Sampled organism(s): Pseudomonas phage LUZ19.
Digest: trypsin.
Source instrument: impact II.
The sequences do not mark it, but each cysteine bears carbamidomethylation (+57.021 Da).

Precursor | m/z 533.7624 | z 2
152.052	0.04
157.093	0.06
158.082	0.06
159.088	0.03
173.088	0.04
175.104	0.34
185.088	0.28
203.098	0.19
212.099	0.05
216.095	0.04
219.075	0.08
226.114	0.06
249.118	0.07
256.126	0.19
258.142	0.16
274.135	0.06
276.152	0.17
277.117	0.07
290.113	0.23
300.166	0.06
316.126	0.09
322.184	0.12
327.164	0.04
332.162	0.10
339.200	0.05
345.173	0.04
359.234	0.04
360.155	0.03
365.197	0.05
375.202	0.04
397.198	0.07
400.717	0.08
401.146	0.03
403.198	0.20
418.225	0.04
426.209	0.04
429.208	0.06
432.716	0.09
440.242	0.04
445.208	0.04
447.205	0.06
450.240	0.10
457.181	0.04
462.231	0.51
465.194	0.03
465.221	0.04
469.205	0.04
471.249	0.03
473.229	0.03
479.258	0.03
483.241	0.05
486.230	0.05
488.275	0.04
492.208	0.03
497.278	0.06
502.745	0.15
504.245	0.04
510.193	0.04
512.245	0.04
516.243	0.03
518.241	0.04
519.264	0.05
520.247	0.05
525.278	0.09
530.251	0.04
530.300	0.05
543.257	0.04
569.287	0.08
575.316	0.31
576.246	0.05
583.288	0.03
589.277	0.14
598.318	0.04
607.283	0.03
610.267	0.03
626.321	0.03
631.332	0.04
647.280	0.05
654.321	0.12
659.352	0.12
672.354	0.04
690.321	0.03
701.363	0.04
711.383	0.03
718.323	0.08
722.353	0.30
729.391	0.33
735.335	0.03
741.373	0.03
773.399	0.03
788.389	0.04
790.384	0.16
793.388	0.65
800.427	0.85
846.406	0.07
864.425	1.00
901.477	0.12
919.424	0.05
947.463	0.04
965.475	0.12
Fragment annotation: 276.152: y2, 462.231: y3, 575.316: y4, 722.353: y5, 793.388: y6, 397.198: y6++, 864.425: y7, 432.716: y7++, 965.475: y8, 483.241: y8++, 274.135: b3, 345.173: b4, 492.208: b5, 258.142: y2-H2O, 445.208: y3-NH3, 729.391: y6-CH4SO, 365.197: y6-CH4SO++, 800.427: y7-CH4SO, 846.406: y7-H2O, 400.717: y7-CH4SO++, 901.477: y8-CH4SO, 947.463: y8-H2O, 256.126: b3-H2O, 327.164: b4-H2O, 332.162: int(AM(ox)L), 403.198: int(AAM(ox)L), 447.205: int(M(ox)LW), 518.241: int(AM(ox)LW), 576.246: int(M(ox)LWE)
Suggested sequence: TTAAM(ox)LWEK
Confidence in the match: 0.99
Modified residues: oxidation on M5
Precursor mass error: -5.8 ppm
Share of listed intensity explained: 55%
Cleavages seen: 7 of 8
Protein's organism: Pseudomonas phage
Precursor neutral mass: 1065.510 Da